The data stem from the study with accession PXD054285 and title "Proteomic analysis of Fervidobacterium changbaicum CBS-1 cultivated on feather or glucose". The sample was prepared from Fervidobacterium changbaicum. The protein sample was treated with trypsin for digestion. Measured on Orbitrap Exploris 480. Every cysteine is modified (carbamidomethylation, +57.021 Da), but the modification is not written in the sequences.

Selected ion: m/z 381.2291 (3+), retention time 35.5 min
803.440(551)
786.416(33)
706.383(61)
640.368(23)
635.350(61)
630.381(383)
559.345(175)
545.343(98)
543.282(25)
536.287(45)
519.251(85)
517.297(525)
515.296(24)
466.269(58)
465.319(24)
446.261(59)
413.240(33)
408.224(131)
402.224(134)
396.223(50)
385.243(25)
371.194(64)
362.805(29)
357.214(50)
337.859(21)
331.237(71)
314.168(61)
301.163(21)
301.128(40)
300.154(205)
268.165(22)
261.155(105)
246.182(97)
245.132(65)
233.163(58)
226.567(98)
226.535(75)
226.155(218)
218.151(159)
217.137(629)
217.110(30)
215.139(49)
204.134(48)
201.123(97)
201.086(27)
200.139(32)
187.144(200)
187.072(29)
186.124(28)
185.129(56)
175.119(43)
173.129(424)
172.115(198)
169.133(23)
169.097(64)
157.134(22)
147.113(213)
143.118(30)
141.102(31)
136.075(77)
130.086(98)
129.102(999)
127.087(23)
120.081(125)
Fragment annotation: 147.113 = y1; 204.134 = y2; 261.155 = y3; 408.224 = y4; 536.287 = y5; 635.350 = y6; 706.383 = y7; 803.440 = y8; 402.224 = y8++; 466.269 = y9++; 129.102 = y1-H2O; 130.086 = y1-NH3; 186.124 = y2-H2O; 519.251 = y5-NH3; 786.416 = y8-NH3; 268.165 = int. PAV; 396.223 = int. PAVQ; 120.081 = imm(F)
Potential peptides:
1. IPKPAVQFGGK	0.99
Modified residues: none | Molecular formula: C54H88N14O13 | Monoisotopic mass: 1140.6655 Da | Error: -0.1 ppm | Backbone bonds with an ion: 9 of 10 | Source protein: Glucose-1-phosphate adenylyltransferase (glgC, A0AAE6CEI2) | Protein positions: 24-34 | Species: Fervidobacterium changbaicum | Neutral mass: 1140.665 Da | Residues the ladder does not order: I1-P2